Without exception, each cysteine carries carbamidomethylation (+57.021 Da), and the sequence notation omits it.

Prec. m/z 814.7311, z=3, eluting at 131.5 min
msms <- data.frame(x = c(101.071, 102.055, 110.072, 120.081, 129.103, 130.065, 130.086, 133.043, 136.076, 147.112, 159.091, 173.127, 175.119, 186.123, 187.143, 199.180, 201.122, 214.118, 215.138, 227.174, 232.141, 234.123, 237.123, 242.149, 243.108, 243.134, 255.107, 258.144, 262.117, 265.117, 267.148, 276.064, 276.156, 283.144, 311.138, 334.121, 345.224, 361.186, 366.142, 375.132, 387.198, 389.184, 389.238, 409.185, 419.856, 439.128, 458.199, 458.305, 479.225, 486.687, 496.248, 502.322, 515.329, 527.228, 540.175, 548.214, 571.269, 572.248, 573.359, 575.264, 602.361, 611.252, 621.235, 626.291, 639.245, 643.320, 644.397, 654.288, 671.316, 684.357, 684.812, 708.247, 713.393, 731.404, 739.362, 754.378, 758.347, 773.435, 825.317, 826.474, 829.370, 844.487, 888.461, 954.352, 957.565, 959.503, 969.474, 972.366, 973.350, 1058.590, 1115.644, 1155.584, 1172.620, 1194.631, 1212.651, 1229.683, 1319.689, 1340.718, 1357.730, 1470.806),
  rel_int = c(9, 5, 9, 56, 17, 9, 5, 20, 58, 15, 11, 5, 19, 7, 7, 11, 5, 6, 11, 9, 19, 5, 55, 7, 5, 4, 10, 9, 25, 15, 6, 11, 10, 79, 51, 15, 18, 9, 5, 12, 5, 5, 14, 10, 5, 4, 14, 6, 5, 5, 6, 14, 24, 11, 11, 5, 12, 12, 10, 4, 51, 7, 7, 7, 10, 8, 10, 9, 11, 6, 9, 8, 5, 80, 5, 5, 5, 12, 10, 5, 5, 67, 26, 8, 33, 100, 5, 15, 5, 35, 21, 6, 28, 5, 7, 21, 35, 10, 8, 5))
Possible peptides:
1. TYCDVWM[+15.9949]IQNGTLIESGIIGR: 99%
Modified residues: oxidation on M7 | Formula: C106H168N28O34S2 | Monoisotopic mass: 2441.1719 Da | Precursor mass error: -0.2 ppm | Intensity explained: 44% | Bond coverage: 17 of 20 | Precursor neutral mass: 2441.171 Da | Residues the ladder does not order: T1-Y2, C3-D4, G11-T12
Interpreted peaks: imm. Q (101.071), imm. E (102.055), imm. C(cam) (133.043), imm. Y (136.076), imm. W (159.091), y1 (175.119), y2 (232.141), a2 (237.123), internal SGI (258.144), b2 (265.117), y3 (345.224), internal CDV (375.132), internal M[+15.9949]IQ (389.184), internal YCD (439.128), y4 (458.305), y5 (515.329), b4 (540.175), internal DVWM[+15.9949] (548.214), internal WM[+15.9949]IQ (575.264), y6 (602.361), a5 (611.252), b5-H2O (621.235), b5 (639.245), y7-H2O (713.393), y7 (731.404), b6 (825.317), y8-H2O (826.474), y8 (844.487), b7-H2O (954.352), y9 (957.565), b7 (972.366), y11 (1115.644), y12-NH3 (1212.651), y12 (1229.683), y13-NH3 (1340.718), y13 (1357.730), y14 (1470.806)
Apparently also in the isolation window: YFFNVADEAALLEK (2+, m/z 815.41): y1 (147.112), y2 (276.156), b2 (311.138), y3 (389.238), y4 (502.322), b4 (572.248), y5 (573.359), y6 (644.397), b5 (671.316), y7 (773.435), y8 (888.461), y9 (959.503), y11 (1172.620), y12 (1319.689)

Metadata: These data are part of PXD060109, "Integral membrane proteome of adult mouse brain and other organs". The sample was obtained from Mus musculus. Sample details: genotype: wild type; material: intestine; extract: integral membrane fraction (carbonate-extracted); time: adult. For digestion, trypsin was used.